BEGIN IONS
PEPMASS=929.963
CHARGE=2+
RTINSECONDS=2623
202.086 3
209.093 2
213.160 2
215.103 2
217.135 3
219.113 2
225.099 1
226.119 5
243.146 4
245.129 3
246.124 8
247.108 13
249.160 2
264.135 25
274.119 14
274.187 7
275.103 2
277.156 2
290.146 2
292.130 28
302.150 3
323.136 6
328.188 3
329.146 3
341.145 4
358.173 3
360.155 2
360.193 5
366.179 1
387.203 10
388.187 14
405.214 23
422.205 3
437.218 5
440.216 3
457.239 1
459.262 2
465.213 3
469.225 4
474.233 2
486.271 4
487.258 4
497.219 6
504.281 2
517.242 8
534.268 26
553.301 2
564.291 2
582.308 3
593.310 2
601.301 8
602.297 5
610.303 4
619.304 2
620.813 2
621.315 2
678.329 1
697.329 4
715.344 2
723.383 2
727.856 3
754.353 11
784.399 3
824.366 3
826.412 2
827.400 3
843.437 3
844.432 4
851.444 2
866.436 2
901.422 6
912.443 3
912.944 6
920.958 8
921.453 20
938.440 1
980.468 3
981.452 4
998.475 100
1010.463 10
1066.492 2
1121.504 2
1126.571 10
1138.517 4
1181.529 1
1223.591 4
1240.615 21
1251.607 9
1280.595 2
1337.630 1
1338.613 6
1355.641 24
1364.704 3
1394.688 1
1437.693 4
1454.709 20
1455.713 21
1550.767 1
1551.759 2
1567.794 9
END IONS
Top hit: QYIVDNKPFGYPFDR
Est. probability: 0.99
Close rivals: -
Mods: none; Molecular formula: C88H123N21O24; Calculated mass: 1857.9050 Da; Intensity explained: 76%; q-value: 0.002; From protein: Arylphorin (LOC113516268, Q24995); Location: 646-660; Taxon: Galleria mellonella; Observed mass: 1857.911 Da; Order not fixed by the main ion series: Q1-Y2, D14-R15
Peaks accounted for: 290.146 y(2), 437.218 y(3), 534.268 y(4), 697.329 y(5), 754.353 y(6), 901.422 y(7), 998.475 y(8), 1126.571 y(9), 1240.615 y(10), 620.813 y(10)++, 1355.641 y(11), 678.329 y(11)++, 1454.709 y(12), 727.856 y(12)++, 1567.794 y(13), 784.399 y(13)++, 292.130 b(2), 405.214 b(3), 504.281 b(4), 619.304 b(5), 517.242 y(4)-NH3, 980.468 y(8)-H2O, 981.452 y(8)-NH3, 1223.591 y(10)-NH3, 1337.630 y(11)-H2O, 1338.613 y(11)-NH3, 1437.693 y(12)-NH3, 1550.767 y(13)-NH3, 274.119 b(2)-H2O, 275.103 b(2)-NH3, 387.203 b(3)-H2O, 388.187 b(3)-NH3, 486.271 b(4)-H2O, 487.258 b(4)-NH3, 601.301 b(5)-H2O, 715.344 b(6)-H2O, 843.437 b(7)-H2O, 1551.759 b(13)-H2O, 264.135 a(2), 920.958 precursor-H2O++, 921.453 precursor-NH3++, 213.160 int IV, 215.103 int VD, 217.135 int PF-CO, 243.146 int NK, 245.129 int PF, 249.160 int YI-CO, 277.156 int YI, 302.150 int PFG, 328.188 int IVD, 329.146 int VDN, 358.173 int DNK, 360.155 int PFD, 457.239 int VDNK, 465.213 int PFGY, 621.315 y(10)++ isotope, 1455.713 y(12) isotope

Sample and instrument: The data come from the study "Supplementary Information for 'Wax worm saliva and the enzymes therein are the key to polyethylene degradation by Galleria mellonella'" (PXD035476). The sample is from Galleria mellonella. Sample conditions: material: saliva; time: larva; medium: beeswax. Digestion of the proteins employed trypsin. The mass spectrometer used for acquisition was Q Exactive HF.